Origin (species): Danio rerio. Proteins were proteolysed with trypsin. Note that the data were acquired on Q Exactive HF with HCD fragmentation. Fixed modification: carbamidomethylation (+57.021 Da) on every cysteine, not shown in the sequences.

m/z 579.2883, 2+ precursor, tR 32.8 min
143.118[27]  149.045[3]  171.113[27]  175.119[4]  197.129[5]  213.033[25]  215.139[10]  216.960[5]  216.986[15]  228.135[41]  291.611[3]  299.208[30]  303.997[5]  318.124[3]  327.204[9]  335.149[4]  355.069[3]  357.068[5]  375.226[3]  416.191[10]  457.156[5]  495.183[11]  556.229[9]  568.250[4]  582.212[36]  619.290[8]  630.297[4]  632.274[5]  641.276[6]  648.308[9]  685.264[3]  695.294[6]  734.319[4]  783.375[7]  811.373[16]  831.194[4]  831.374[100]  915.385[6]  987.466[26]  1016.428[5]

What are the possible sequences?
#1 AVGVPDDEVEK 99%

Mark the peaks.
m/z 143.118: a2+
m/z 171.113: b2+
m/z 197.129: int. VP
m/z 228.135: b3+
m/z 299.208: a4+
m/z 327.204: b4+
m/z 375.226: y3+
m/z 416.191: y7++
m/z 457.156: int. PDDE
m/z 556.229: int. PDDEV
m/z 619.290: y5+
m/z 685.264: int. PDDEVE
m/z 734.319: y6+
m/z 831.374: y7+
m/z 987.466: y9+

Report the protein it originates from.
Fatty acid binding protein 1-A, liver (fabp1a, Q1AMT3), residues 21 to 31.

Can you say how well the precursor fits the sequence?
Computed m/z 579.2879, giving +0.7 ppm error.

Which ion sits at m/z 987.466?
At m/z 987.466 the ion is y9+, which denotes the last 9 residues (GVPDDEVEK), charge 1+.

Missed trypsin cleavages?
Count: 0.